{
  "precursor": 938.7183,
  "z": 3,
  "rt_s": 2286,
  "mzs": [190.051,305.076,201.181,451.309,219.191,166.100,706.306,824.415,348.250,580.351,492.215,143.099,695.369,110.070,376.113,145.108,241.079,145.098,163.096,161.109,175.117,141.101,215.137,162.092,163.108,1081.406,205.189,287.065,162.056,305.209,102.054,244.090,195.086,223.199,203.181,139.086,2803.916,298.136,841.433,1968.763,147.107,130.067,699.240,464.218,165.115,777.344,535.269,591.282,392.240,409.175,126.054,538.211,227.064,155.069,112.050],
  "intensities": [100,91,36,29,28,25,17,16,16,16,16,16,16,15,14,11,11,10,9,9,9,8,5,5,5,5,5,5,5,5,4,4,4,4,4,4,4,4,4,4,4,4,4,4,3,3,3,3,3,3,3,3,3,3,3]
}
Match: [Acetyl]-M[Oxidation]DAPAEGHVDPES[Phospho]C[Carbamidomethyl]NEIEDEK[iTRAQ8plex] (very likely)
Modified residues: acetylation on the N-terminus, oxidation on M1, phosphorylation on S13, carbamidomethylation on C14 and an iTRAQ 8-plex tag on K21
Elemental formula: C104[13C]7H173N29[15N]O49PS2
Calculated mass: 2813.1352 Da
Share of listed intensity explained: 57%
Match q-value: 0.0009
From protein: Nucleosome assembly protein NAP-1 (Nap1, Q24150)
Species: Drosophila melanogaster
Measured neutral mass: 2813.133 Da
Order not fixed by the main ion series: P4-D10, P11-I17
Identified fragments: 451.309 is y1 +K[iTRAQ8plex], 580.351 is y2 +E, 695.369 is y3 +D, 824.415 is y4 +E, 190.051 is b1 +[Acetyl]-M[Oxidation], 305.076 is b2 +D, 376.113 is b3 +A, 1081.406 is b10, 241.079 is b2-CH4SO, 287.065 is b2-H2O, 162.056 is a1, 195.086 is int. GH, 244.090 is int. NE, 298.136 is int. PAE, 409.175 is int. GHVD, 492.215 is int. PAEGH, 591.282 is int. PAEGHV, 102.054 is E immonium, 110.070 is H immonium, 305.209 is whole tag

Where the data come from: Taxonomy: Drosophila melanogaster. The study asks how Wolbachia (wMel) infection changes the phosphoproteome of the male reproductive system of Drosophila melanogaster, in relation to spermatogenesis. Male reproductive systems from Wolbachia-infected flies and uninfected (Wolbachia-free) flies were compared in three biological replicates each using iTRAQ labelling and phosphopeptide enrichment. Protease for the digest: trypsin. Fragmentation by HCD; spectra measured on Q Exactive HF.